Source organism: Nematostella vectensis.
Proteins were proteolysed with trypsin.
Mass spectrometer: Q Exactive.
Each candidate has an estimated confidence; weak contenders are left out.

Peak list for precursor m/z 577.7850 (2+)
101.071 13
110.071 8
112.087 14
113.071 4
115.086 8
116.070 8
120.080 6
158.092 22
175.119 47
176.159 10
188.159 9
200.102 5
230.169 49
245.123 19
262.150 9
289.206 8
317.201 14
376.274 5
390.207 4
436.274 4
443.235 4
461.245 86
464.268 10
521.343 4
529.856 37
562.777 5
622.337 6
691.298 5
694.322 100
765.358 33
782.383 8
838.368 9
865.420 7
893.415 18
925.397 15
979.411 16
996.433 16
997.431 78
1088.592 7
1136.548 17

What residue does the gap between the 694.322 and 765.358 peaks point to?
Taking the difference yields 71.036, in agreement with alanine (A), residue mass 71.037.

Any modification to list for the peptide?
Yes, the peptide carries a TMT 6/10/11-plex tag on the N-terminus.

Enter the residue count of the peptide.
Length: 8 residues.

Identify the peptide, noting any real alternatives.
[+229.1629]-SFDDAQSR
Estimated probability: 99%

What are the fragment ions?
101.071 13 Q immonium
110.071 8 none
112.087 14 R-NH3 immonium
113.071 4 none
115.086 8 none
116.070 8 none
120.080 6 F immonium
158.092 22 y1-NH3
175.119 47 y1
176.159 10 none
188.159 9 none
200.102 5 internal AQ
230.169 49 cleaved tag
245.123 19 y2-NH3
262.150 9 y2
289.206 8 a1
317.201 14 b1
376.274 5 none
390.207 4 y3
436.274 4 a2
443.235 4 y4-H2O
461.245 86 y4
464.268 10 b2
521.343 4 none
529.856 37 none
562.777 5 none
622.337 6 none
691.298 5 y6
694.322 100 b4
765.358 33 b5
782.383 8 none
838.368 9 y7
865.420 7 a6
893.415 18 b6
925.397 15 none
979.411 16 none
996.433 16 none
997.431 78 none
1088.592 7 none
1136.548 17 none

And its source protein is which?
Tumor protein p53-inducible protein 11 (NEMVEDRAFT_v1g207993, A7S7I0), residues 9 to 16.

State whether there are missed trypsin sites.
No.